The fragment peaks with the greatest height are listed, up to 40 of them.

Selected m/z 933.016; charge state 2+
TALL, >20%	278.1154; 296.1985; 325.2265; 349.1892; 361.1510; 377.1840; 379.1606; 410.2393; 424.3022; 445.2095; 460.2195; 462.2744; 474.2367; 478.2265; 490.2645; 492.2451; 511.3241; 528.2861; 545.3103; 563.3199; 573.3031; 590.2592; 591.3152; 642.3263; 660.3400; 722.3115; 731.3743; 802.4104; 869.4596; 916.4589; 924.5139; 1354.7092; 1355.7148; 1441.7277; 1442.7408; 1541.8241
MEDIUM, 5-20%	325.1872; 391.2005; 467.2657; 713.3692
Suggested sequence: KPVVSPSQAQTQPIASAR 60%
Measured neutral mass: 1864.017 Da
Annotated peaks:
325.2265 b3+
511.3241 b5+
924.5139 prec-NH3++
1354.7092 y13+
1355.7148 y13+ isotope
1441.7277 y14+

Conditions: enzyme=trypsin. Instrument used: orbitrap. Fragmentation used: HCD.